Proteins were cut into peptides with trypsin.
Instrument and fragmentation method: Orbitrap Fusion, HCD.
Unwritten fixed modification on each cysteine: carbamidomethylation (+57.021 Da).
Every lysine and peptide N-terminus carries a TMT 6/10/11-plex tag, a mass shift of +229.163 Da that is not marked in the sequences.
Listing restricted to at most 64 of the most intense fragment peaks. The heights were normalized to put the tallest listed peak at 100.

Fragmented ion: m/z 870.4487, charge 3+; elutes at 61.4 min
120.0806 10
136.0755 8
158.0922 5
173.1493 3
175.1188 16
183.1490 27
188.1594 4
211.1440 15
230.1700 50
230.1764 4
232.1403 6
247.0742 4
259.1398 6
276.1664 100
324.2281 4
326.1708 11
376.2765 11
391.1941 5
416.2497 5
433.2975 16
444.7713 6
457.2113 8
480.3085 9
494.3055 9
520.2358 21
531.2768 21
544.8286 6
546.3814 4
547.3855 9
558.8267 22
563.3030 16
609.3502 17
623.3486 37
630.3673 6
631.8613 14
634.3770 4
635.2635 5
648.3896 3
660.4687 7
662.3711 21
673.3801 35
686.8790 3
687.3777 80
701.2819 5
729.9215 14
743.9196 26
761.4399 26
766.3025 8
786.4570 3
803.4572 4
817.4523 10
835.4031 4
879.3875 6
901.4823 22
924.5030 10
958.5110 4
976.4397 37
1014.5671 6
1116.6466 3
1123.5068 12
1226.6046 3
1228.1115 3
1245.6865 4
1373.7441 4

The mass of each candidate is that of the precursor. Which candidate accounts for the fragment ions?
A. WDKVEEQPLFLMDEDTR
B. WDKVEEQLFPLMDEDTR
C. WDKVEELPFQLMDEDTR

B
b and y ions with a match: 17 for A, 21 for B and 15 for C.

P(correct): 0.99
What each peak is: Imm-F = 120.0806; y1-NH3 = 158.0922; y1 = 175.1188; int(PL-CO) = 183.1490; int(PL) = 211.1440; intact tag = 230.1700; int(MD) = 247.0742; y2-NH3 = 259.1398; y2 = 276.1664; y3 = 391.1941; b1 = 416.2497; b3^2+ = 444.7713; int(PLMD) = 457.2113; b4^2+ = 494.3055; y4 = 520.2358; b2 = 531.2768; b5^2+ = 558.8267; b6^2+ = 623.3486; y5 = 635.2635; b7^2+ = 687.3777; int(PLMDED) = 701.2819; b8^2+ = 743.9196; y6 = 766.3025; b9^2+ = 817.4523; y7 = 879.3875; y8 = 976.4397; b5 = 1116.6466; y9 = 1123.5068; b6 = 1245.6865; b7 = 1373.7441